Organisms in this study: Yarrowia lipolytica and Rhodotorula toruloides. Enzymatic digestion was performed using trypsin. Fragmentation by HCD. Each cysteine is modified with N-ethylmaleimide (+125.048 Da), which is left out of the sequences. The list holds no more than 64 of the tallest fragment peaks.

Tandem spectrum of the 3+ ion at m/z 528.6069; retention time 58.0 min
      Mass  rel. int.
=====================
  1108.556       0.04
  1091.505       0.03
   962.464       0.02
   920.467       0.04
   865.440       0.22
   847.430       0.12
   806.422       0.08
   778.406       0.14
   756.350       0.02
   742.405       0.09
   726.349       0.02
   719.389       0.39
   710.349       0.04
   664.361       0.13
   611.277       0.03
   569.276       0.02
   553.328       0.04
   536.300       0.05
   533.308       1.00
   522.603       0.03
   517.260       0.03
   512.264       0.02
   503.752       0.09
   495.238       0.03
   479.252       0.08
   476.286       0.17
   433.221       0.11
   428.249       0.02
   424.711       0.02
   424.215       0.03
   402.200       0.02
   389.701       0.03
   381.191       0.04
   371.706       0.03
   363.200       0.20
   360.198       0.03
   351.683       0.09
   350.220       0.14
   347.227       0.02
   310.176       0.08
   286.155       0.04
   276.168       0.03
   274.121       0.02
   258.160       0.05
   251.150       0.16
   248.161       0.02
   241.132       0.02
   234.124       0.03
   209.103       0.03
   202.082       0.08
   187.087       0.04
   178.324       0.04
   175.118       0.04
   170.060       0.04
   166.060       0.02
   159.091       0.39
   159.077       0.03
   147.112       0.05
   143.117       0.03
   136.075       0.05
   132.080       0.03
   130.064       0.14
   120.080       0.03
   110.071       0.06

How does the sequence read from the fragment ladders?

With a charge of 3+, the precursor at m/z 528.6069 amounts to 1582.799 Da as a neutral molecule.

Reading the y ions from the C-terminus, with water plus a proton (19.018) as the start:
y1 175.118: +156.100 = R
y2 276.168: +101.050 = T
y3 363.200: +87.032 = S
y4 476.286: +113.086 = L/I
y5 533.308: +57.022 = G
y6 719.389: +186.081 = W
y7 806.422: +87.033 = S
y8 920.467: +114.045 = N
Interval from the last y ion to the full peptide (MH+): 663.34 = a gap, left open

b series from the N-terminal end, starting value H+ (1.007):
b2 251.150: +250.143 = tentatively H + L/I, order unknown
b3 350.220: +99.070 = V
b4 536.300: +186.080 = W
b5 664.361: +128.061 = Q
b6 778.406: +114.045 = N
b7 865.440: +87.034 = S

That gives [250.143 Da]VWQNSWGLSTR; these steps do not settle the rest. L is written for L/I.

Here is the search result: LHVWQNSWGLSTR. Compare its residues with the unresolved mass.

LH accounts for the 250.143 gap (calc. 250.143).
Calculated mass 1582.800 Da; observed 1582.799 Da.

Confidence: almost certain
Peaks accounted for: 175.118 (y1+); 276.168 (y2+); 363.200 (y3+); 476.286 (y4+); 533.308 (y5+); 719.389 (y6+); 360.198 (y6++); 806.422 (y7+); 920.467 (y8+); 251.150 (b2+); 350.220 (b3+); 536.300 (b4+); 664.361 (b5+); 778.406 (b6+); 389.701 (b6++); 865.440 (b7+); 433.221 (b7++); 258.160 (y2-H2O+); 351.683 (y6-NH3++); 381.191 (b6-NH3++); 847.430 (b7-H2O+); 424.215 (b7-H2O++); 424.711 (b7-NH3++); 517.260 (b8-H2O++); 1091.505 (b9-NH3+); 522.603 (parent-H2O+++); 202.082 (internal-NS); 274.121 (internal-SW); 286.155 (internal-VW); 110.071 (H immonium); 159.091 (W immonium)